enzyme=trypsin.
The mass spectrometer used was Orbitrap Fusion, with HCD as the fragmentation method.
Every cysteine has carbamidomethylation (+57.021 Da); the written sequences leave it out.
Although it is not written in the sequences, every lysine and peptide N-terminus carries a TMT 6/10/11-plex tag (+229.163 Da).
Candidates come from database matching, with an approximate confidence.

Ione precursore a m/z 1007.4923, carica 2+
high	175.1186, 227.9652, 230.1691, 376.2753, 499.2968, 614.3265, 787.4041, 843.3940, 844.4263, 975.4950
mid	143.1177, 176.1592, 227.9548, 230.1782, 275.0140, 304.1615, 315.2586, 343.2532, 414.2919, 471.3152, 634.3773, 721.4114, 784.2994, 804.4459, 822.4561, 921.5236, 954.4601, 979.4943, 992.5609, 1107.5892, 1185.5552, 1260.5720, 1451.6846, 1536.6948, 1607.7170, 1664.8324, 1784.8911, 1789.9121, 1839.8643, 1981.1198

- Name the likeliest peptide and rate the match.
    LAGYSTVADNDDAAVM[Oxidation]R: 99%

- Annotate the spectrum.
  175.1186 y1 | 230.1691 whole tag | 315.2586 a1 | 343.2532 b1 | 414.2919 b2 | 471.3152 b3 | 499.2968 y5-CH4SO | 614.3265 y6-CH4SO | 634.3773 b4 | 721.4114 b5 | 804.4459 b6-H2O | 822.4561 b6 | 843.3940 y8-CH4SO | 921.5236 b7 | 975.4950 p-CH4SO^2 | 992.5609 b8 | 1107.5892 b9 | 1451.6846 b12 | 1536.6948 y15-CH4SO | 1839.8643 b16

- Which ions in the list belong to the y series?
  y1.

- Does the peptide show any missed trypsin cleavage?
  Missed sites: 0.

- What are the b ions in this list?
  b1, b2, b3, b4, b5, b6, b7, b8, b9, b12 and b16.

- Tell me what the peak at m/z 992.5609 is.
  The signal at m/z 992.5609 is annotated b8: the first 8 residues (LAGYSTVA), charge 1+.